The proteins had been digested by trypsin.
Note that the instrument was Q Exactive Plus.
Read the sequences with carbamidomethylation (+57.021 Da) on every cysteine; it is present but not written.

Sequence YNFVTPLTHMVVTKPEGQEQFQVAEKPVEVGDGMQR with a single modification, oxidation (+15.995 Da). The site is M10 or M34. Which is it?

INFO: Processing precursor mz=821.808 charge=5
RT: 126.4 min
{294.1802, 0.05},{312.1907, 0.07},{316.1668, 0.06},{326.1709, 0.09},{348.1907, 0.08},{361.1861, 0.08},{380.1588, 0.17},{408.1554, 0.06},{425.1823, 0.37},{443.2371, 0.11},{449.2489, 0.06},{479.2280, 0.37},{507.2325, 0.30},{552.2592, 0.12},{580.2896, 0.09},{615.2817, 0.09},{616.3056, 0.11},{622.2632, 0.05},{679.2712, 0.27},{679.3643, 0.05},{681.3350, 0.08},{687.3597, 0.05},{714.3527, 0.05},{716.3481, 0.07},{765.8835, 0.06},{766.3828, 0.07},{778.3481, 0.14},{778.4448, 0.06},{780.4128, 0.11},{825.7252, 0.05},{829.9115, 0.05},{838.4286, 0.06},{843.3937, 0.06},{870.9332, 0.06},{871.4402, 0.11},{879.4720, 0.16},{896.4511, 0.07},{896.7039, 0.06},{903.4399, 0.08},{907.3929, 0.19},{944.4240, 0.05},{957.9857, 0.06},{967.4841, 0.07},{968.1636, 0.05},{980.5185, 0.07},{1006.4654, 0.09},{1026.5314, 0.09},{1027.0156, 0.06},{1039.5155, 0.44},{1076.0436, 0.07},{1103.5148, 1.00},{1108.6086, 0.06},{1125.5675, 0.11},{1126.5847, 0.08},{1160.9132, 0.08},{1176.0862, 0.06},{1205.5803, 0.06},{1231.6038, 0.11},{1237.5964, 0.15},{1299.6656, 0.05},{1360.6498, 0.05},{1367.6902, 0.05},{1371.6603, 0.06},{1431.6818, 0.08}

The modification is assigned to M34: YNFVTPLTHMVVTKPEGQEQFQVAEKPVEVGDGM[Oxidation]QR. Looking at y6 at 679.2712, y8 at 907.3929 and y10 at 1103.5148, the match is with M34, not with M10.

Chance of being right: 99%
Peak labels:
int. TPL-H2O	294.18
int. TPL	312.19
int. PVE	326.17
int. FVT	348.19
int. NFV	361.19
b3-NH3	408.16
b3	425.18
y4-CH4SO	443.24
int. PLTH	449.25
y4	507.23
y10^2	552.26
int. PLTHM	580.29
y6-CH4SO	615.28
y11^2	616.31
y5	622.26
y6	679.27
y7-CH4SO	714.35
y13^2	716.35
y14^2	765.88
y34^5	766.38
y7	778.35
y15^2	829.91
y8-CH4SO	843.39
y16-CH4SO^2	871.44
y16^2	903.44
y8	907.39
b17^2	957.99
y17^2	967.48
y9	1006.47
y10-CH4SO	1039.52
y10	1103.51
y31^3	1160.91
y22-CH4SO^2	1205.58
y11	1231.60
y22^2	1237.60
y12	1360.65
y13-CH4SO	1367.69
y13	1431.68